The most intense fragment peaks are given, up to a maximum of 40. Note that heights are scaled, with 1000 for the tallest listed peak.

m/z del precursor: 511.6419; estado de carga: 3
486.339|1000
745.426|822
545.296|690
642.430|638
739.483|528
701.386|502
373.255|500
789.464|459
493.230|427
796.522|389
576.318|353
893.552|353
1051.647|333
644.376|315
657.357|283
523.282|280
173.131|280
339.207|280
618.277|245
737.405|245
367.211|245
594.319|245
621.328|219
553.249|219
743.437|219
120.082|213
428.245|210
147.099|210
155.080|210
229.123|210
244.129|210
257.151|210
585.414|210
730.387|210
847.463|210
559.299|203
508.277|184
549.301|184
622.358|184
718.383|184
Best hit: SLPLATGPGPGVIVVR, 0.55 / SLPLASAPGPGVIVVR, 0.40
Different peptides fit this precursor.
Neutral mass: 1531.904 Da
Identified fragments (first sequence):
* 373.255 = y3
* 486.339 = y4
* 585.414 = y5
* 642.430 = y6
* 739.483 = y7
* 893.552 = y9
* 737.405 = b8
* 622.358 = b7-H2O
* 173.131 = a2

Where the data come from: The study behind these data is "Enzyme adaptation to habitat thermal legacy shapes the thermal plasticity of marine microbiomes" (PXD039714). Native proteomes of marine sediment microbial communities from sites along a latitudinal temperature gradient were analysed by shotgun proteomics. The study asks whether enzyme thermal adaptation to habitat temperature (mean annual temperature and variability) explains microbiome thermal plasticity. The sample: organism: marine sediment microbial community; material: marine sediment proteome. Protease used: trypsin. Measured on TripleTOF 5600.